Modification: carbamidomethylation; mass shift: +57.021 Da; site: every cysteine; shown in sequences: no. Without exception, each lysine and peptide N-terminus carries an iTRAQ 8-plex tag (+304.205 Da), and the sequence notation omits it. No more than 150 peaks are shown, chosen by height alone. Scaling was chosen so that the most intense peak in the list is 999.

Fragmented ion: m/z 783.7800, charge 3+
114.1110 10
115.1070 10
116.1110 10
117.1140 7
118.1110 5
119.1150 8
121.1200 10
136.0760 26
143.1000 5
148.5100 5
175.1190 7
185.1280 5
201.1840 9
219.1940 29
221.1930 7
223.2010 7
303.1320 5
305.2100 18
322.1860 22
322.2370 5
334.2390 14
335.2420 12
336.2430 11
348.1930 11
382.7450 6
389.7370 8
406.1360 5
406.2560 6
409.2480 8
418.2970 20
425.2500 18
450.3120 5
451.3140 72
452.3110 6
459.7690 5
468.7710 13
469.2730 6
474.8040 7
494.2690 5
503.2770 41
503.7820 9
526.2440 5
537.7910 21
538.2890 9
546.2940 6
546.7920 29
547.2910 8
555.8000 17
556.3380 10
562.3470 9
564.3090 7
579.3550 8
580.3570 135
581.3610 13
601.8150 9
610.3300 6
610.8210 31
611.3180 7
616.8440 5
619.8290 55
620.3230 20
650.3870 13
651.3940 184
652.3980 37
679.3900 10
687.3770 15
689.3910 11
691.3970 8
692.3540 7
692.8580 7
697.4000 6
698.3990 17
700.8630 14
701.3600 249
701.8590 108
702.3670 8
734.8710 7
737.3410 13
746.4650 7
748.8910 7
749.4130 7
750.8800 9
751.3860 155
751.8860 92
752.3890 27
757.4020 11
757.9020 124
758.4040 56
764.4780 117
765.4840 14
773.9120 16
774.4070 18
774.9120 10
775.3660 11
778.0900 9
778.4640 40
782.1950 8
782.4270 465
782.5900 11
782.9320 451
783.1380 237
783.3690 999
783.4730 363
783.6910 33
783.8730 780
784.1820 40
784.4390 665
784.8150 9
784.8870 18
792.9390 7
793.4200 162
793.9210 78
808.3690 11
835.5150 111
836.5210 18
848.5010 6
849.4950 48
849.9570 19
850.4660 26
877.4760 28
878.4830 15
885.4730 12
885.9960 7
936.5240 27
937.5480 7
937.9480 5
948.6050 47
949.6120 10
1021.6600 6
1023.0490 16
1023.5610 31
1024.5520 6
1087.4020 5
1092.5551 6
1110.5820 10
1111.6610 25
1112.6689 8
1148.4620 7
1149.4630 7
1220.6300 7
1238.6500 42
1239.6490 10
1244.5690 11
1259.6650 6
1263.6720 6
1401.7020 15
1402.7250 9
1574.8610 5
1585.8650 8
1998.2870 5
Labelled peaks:
* 451.3140 = y1 +K
* 580.3570 = y2 +E
* 651.3940 = y3 +A
* 764.4780 = y4 +L
* 382.7450 = y4^2+
* 835.5150 = y5 +A
* 948.6050 = y6 +L
* 474.8040 = y6^2+
* 1111.6610 = y7 +Y
* 556.3380 = y7^2+
* 406.2560 = b1 +T
* 679.3900 = b4 +ATT
* 778.4640 = b5 +V
* 849.4950 = b6 +A
* 936.5240 = b7 +S
* 1023.5610 = b8 +S
* 1110.5820 = b9 +S
* 1238.6500 = b10 +Q
* 1401.7020 = b11 +Y
* 562.3470 = y2-18
* 746.4650 = y4-18
* 409.2480 = y5-18^2+
* 698.3990 = y10-18^2+
* 877.4760 = y14-18^2+
* 1220.6300 = b10-18
* 778.0900 = precursor-17^3+
* 185.1280 = LA internal
* 348.1930 = YLA internal
* 136.0760 = imm(Y)
* 305.2100 = intact tag
* 114.1110 = tag reporter
* 115.1070 = tag reporter
* 116.1110 = tag reporter
* 117.1140 = tag reporter
* 118.1110 = tag reporter
* 119.1150 = tag reporter
* 121.1200 = tag reporter
* 581.3610 = y2 iso1
* 652.3980 = y3 iso1
* 765.4840 = y4 iso1
* 836.5210 = y5 iso1
* 949.6120 = y6 iso1
* 1112.6689 = y7 iso1
* 1239.6490 = b10 iso1
Possible peptides:
#1 TATTVASSSQYLALAEK: 99%
PTMs: only the fixed ones
Formula: C89[13C]14H173N25[15N]2O34
Calculated mass: 2348.3049 Da
Mass error: +5.7 ppm
Bond coverage: 14 of 16
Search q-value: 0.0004
From protein: aspartyl aminopeptidase (PHATRDRAFT_27719, B7G0H5)
Protein positions: 2-18
Observed mass: 2348.318 Da
Order not fixed by the main ion series: A2-T4

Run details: Taxonomy: Phaeodactylum tricornutum. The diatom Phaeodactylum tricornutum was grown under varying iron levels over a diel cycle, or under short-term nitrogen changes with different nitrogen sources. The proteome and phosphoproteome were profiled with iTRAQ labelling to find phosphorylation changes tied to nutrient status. The sample: material: cells. Proteolytic enzyme: trypsin. Acquisition instrument: LTQ Orbitrap Velos.